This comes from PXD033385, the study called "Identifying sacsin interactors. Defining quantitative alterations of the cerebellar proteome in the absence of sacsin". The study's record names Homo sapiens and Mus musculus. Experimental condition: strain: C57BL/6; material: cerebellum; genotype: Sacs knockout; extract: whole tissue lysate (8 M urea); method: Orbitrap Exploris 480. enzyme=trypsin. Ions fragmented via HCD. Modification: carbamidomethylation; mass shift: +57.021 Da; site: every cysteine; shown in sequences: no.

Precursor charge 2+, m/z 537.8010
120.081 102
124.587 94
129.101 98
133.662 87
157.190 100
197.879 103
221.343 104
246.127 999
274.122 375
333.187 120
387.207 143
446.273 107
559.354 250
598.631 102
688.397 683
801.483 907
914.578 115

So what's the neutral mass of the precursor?
With 1.00728 as the proton mass, (m/z − 1.00728) × 2 = 1073.587 Da.

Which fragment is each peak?
- 246.127: a2
- 274.122: b2
- 333.187: y3
- 387.207: b3
- 446.273: y4
- 559.354: y5
- 688.397: y6
- 801.483: y7
- 914.578: y8

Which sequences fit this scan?
CLIEILASR
Match confidence: confident, 99%

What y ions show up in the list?
y3, y4, y5, y6, y7 and y8.

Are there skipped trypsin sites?
No.

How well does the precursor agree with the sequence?
Calculated m/z 537.8024 implies an error of -2.7 ppm.

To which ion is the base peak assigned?
The peak at m/z 246.127 is the ion a2, which here means the first 2 residues (CL), charge 1+, minus CO.